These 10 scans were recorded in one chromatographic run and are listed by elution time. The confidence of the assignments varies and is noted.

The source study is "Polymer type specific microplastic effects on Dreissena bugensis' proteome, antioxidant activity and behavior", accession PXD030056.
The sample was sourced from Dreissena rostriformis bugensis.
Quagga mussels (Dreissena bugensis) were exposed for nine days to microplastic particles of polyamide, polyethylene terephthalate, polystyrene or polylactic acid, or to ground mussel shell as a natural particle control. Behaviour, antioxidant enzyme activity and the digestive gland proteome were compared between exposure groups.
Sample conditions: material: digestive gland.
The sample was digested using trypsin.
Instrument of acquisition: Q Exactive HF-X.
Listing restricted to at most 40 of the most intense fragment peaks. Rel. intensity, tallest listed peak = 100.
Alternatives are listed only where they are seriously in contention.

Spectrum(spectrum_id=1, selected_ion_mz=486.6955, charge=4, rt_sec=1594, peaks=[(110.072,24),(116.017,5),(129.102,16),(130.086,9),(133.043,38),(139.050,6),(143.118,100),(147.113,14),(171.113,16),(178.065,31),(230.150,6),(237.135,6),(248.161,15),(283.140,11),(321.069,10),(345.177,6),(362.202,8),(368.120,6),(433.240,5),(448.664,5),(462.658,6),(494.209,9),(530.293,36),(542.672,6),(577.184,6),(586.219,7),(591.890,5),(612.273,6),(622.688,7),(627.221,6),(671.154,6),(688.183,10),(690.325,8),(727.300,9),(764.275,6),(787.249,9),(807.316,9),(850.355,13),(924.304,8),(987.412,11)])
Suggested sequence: AVC(+57.02)C(+57.02)DDHVHC(+57.02)C(+57.02)PANTK
Certainty: likely, 75%
Annotation:
y1 147.113
y2 248.161
y3 362.202
y4 433.240
y5 530.293
y6 690.325
y7 850.355
y8 987.412
y8²⁺ 494.209
y10²⁺ 612.273
y12²⁺ 727.300
y13²⁺ 807.316
y14³⁺ 591.890
b2 171.113
y1-H2O 129.102
y1-NH3 130.086
y2-H2O 230.150
y3-NH3 345.177
a2 143.118
int. HV 237.135
int. PAN 283.140
int. C(+57.02)C(+57.02) 321.069
int. DDH 368.120
immonium H 110.072
immonium C(cam) 133.043

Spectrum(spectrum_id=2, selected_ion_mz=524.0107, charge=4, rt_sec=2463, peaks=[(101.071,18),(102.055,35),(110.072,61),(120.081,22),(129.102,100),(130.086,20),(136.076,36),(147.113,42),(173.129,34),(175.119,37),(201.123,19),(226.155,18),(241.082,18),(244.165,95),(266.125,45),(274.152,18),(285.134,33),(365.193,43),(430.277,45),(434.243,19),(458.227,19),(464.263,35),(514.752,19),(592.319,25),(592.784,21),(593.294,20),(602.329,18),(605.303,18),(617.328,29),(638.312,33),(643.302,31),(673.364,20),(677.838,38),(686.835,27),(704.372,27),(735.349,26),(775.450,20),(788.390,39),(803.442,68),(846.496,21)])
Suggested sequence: no reliable match

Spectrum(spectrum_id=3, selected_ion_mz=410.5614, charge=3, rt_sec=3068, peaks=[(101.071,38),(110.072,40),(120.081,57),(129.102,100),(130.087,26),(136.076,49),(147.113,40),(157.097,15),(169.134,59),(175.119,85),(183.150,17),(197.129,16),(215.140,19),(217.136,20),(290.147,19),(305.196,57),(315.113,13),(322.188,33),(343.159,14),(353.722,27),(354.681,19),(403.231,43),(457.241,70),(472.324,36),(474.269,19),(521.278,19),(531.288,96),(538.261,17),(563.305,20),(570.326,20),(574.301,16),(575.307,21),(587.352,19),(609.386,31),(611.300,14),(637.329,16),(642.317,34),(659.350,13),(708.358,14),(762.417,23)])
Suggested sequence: KVNDLQGALDR with an M+1 precursor
Certainty: near certain, 99%
PTMs: none | Explained intensity: 35%
Annotation:
y1 175.119
y2 290.147
y3 403.231
y4 474.269
y5 531.288
y6 659.350
b4 457.241
b5 570.326
y6-NH3 642.317
int. NDL 343.159
immonium Q 101.071

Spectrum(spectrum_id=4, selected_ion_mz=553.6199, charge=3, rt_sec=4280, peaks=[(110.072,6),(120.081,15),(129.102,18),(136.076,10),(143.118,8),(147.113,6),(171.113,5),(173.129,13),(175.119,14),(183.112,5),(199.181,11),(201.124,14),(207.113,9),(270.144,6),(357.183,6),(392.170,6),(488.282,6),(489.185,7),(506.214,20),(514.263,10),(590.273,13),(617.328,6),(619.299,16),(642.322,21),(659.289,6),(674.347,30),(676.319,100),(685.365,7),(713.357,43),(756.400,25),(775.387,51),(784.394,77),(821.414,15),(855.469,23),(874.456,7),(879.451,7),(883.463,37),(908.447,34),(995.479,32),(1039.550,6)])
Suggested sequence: RLEDAGAAVVGLNC(+57.02)GR with an M+1 precursor
Certainty: near certain, 99%
PTMs: carbamidomethylation on C14 | Explained intensity: 66%
Annotation:
y1 175.119
y3 392.170
y4 506.214
y5 619.299
y6 676.319
y7 775.387
y8 874.456
b4 514.263
b6 642.322
b7 713.357
b7²⁺ 357.183
b8 784.394
b9 883.463
b11 1039.550
y4-NH3 489.185
y6-NH3 659.289
a7 685.365
a8 756.400
a9 855.469
int. AV-CO 143.118
int. AV 171.113

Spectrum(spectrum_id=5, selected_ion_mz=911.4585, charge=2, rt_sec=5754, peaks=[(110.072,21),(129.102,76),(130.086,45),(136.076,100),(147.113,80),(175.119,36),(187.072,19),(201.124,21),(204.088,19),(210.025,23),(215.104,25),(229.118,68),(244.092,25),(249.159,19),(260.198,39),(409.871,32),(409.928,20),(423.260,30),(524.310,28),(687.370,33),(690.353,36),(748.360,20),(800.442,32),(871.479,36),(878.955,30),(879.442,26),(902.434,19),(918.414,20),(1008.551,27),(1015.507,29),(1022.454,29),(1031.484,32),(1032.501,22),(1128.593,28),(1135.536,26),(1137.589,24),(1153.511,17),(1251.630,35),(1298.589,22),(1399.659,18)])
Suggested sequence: IDVN(+0.98)GANEHALYTYLK
Certainty: near certain, 98%
PTMs: deamidation on N4 | Mass error: +4.4 ppm | Explained intensity: 70%
Annotation:
y1 147.113
y2 260.198
y3 423.260
y4 524.310
y5 687.370
y6 800.442
y7 871.479
y8 1008.551
y9 1137.589
y10 1251.630
y12²⁺ 690.353
b2 229.118
b10 1022.454
b11 1135.536
b12 1298.589
b13 1399.659
y1-H2O 129.102
y1-NH3 130.086
a2 201.124
prec-H2O²⁺ 902.434
int. DV 215.104
int. NE 244.092
immonium H 110.072
immonium Y 136.076

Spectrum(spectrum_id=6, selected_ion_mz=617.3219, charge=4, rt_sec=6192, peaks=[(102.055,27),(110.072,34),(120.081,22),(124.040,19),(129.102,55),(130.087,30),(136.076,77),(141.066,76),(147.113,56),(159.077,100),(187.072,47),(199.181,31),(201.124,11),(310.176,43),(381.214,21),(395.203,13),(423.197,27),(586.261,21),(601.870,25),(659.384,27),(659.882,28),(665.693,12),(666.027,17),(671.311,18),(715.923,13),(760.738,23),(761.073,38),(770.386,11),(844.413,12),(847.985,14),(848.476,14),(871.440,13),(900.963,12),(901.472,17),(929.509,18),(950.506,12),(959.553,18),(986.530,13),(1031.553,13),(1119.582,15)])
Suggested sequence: GEN(+0.98)GLHYTYLDTVGRPVIVAYK
Certainty: very likely, 90%
PTMs: deamidation on N3 | Mass error: -0.2 ppm | Explained intensity: 68%
Annotation:
y1 147.113
y2 310.176
y3 381.214
y11²⁺ 601.870
y12²⁺ 659.384
y13²⁺ 715.923
y15²⁺ 847.985
y16²⁺ 929.509
y17³⁺ 665.693
y20³⁺ 760.738
b2 187.072
y1-H2O 129.102
y1-NH3 130.087
a2 159.077
int. TV 201.124
int. N(+0.98)GLH 423.197
immonium E 102.055
immonium H 110.072
immonium Y 136.076
y12²⁺ isotope 659.882
y17³⁺ isotope 666.027
y20³⁺ isotope 761.073

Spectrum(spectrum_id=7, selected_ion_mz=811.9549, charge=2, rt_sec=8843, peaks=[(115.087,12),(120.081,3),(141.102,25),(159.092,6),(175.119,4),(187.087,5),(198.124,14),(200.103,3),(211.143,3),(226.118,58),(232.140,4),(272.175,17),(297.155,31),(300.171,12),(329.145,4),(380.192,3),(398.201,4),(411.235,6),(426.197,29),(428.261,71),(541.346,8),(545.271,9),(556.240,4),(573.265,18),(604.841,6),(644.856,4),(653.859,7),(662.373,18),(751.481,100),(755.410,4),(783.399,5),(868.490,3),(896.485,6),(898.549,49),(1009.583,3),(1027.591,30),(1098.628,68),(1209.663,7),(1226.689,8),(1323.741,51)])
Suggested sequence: not identified

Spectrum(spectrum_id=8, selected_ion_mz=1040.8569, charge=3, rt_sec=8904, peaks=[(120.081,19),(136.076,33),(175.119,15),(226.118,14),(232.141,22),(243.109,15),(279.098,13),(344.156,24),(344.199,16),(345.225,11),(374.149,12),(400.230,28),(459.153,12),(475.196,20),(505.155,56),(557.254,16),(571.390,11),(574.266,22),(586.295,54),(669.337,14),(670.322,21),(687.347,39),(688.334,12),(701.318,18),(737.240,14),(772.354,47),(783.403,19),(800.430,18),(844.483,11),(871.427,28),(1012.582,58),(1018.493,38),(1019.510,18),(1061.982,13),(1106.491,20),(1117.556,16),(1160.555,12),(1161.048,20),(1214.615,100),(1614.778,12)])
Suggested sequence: TNQMVLIPAGTFTMGTNQPVFVADGEGPAR with an M+1 precursor
Certainty: very likely, 90%
PTMs: none | Explained intensity: 67%
Annotation:
y1 175.119
y4 400.230
y6 586.295
y7 701.318
y8 772.354
y9 871.427
y10 1018.493
y11 1117.556
y12 1214.615
y16 1614.778
y23²⁺ 1160.555
b3 344.156
b4 475.196
b5 574.266
b6 687.347
b7 800.430
b6-H2O 669.337
b6-NH3 670.322
b7-NH3 783.403
int. QP 226.118
int. NQ 243.109
int. MVL 344.199
int. NQM 374.149
immonium F 120.081
y23²⁺ isotope 1161.048

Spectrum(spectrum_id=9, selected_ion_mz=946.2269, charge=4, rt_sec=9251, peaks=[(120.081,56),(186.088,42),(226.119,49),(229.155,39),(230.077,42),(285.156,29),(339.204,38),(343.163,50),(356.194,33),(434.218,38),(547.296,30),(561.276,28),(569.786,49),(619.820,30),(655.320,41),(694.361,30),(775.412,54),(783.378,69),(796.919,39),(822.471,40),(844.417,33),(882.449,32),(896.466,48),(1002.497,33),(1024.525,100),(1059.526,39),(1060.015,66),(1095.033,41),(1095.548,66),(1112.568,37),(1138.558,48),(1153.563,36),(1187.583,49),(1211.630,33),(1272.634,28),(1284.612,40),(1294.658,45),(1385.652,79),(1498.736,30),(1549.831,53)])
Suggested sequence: FQEHLQLQNVGINAANIGFSTLTMESDKFIC(+57.02)VR with an M+1 precursor
Certainty: near certain, 99%
PTMs: carbamidomethylation on C31 | Explained intensity: 65%
Annotation:
y3 434.218
y4 547.296
y5 694.361
y6 822.471
y9 1153.563
y10 1284.612
y11 1385.652
y12 1498.736
y17²⁺ 1002.497
y18²⁺ 1059.526
y19²⁺ 1095.033
y21²⁺ 1187.583
y23²⁺ 1272.634
b5 655.320
b6 783.378
b7 896.466
b8 1024.525
b9 1138.558
b9²⁺ 569.786
b11 1294.658
b14²⁺ 796.919
b9-NH3²⁺ 561.276
int. NA 186.088
int. GIN 285.156
int. LQN 356.194
immonium F 120.081

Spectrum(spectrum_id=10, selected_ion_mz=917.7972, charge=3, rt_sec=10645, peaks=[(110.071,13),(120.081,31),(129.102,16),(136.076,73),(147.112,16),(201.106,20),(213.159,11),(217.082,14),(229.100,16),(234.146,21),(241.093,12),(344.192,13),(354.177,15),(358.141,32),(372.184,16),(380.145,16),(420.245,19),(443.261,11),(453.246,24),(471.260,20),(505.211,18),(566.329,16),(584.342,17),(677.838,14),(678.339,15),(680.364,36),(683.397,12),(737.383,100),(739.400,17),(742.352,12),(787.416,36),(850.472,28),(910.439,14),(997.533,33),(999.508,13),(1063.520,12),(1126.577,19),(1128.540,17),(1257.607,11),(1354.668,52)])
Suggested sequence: GGGSIVLVSSFAGYTPMEFLGPYSVSK with an M+1 precursor
Certainty: near certain, 99%
PTMs: none | Explained intensity: 82%
Annotation:
y1 147.112
y2 234.146
y4 420.245
y6 680.364
y7 737.383
y8 850.472
y9 997.533
y10 1126.577
y11 1257.607
y12 1354.668
y12²⁺ 677.838
b5 372.184
b6 471.260
b7 584.342
b8 683.397
y1-H2O 129.102
b4-H2O 241.093
b5-H2O 354.177
b6-H2O 453.246
b7-H2O 566.329
a5 344.192
a6 443.261
int. PM-CO 201.106
int. IV 213.159
int. PM 229.100
int. PME 358.141
int. PMEF 505.211
immonium F 120.081
immonium Y 136.076
y12²⁺ isotope 678.339